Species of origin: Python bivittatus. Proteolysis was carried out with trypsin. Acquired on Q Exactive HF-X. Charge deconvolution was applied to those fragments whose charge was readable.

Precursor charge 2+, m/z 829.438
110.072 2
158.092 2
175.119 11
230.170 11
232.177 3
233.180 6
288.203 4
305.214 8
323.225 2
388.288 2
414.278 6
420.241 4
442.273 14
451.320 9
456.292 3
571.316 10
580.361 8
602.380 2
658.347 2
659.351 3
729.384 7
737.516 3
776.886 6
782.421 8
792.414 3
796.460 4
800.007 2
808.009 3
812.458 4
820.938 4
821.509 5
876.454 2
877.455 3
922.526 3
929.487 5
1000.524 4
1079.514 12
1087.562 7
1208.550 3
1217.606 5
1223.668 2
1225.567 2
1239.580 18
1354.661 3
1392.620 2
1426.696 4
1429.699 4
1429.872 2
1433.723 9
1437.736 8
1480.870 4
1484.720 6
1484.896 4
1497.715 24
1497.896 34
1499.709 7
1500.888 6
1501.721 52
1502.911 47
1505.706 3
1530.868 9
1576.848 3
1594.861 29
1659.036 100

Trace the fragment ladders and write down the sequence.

For the precursor at m/z 829.438 in charge state 2+, the neutral mass is 1656.861 Da.

y fragments, read from the C-terminus, starting with one water and one proton (19.018):
y1 451.320: +432.302 = K(+304.21)
y2 580.361: +129.041 = E
y4 782.421: +202.060 = tentatively A + M, or D + S, order unknown
y5 929.487: +147.066 = F
y6 1000.524: +71.037 = A
y7 1087.562: +87.038 = S
Subtract the last y ion from the whole peptide (MH+): 570.31 = tentatively E + H, after taking off the terminal +304.21, order unknown

b ladder from the N-terminus, baseline proton = 1.007:
b1 442.273: +441.266 = H with the terminal +304.21
b2 571.316: +129.043 = E
b3 658.347: +87.031 = S
b4 729.384: +71.037 = A
b5 876.454: +147.070 = F

So far the sequence reads (+304.21)-HESAF<gap 202.060>EK(+304.21), with masses in place of the unread parts.

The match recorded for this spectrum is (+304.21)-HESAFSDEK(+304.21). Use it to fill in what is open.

SD weighs 202.059, for the gap of 202.060.
Its calculated mass is 1656.860 Da, and the precursor gives 1656.861.

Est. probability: 99%
Assigned peaks:
immonium H	110.072
cleaved tag	305.214
a1	414.278
b1	442.273
y1	451.320
b2	571.316
y2	580.361
b3	658.347
b4	729.384
y4	782.421
b5	876.454
y5	929.487
y6	1000.524
y7	1087.562